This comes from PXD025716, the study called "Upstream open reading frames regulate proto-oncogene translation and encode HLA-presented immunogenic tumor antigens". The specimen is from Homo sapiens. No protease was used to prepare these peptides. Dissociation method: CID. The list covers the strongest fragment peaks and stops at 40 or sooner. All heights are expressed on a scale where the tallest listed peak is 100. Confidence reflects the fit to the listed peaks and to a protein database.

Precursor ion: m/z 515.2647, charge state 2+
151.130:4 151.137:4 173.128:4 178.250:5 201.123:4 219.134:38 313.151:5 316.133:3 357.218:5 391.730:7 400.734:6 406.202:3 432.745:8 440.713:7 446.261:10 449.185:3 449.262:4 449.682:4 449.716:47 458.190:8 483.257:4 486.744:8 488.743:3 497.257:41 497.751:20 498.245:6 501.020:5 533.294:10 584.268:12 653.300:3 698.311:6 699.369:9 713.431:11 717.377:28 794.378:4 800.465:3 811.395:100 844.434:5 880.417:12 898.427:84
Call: SPQPSSNLSL
How sure: very strong
Could also be: n/a
Formula: C43H72N12O17 | Bonds covered: 6 of 9 | Protein match: Nesprin-1 (SYNE1, Q8NF91)
Labelled peaks: 219.134 [y2], 446.261 [y4], 533.294 [y5], 717.377 [y7], 313.151 [b3], 584.268 [b6], 698.311 [b7], 811.395 [b8], 898.427 [b9], 201.123 [y2-H2O], 699.369 [y7-H2O], 880.417 [b9-H2O]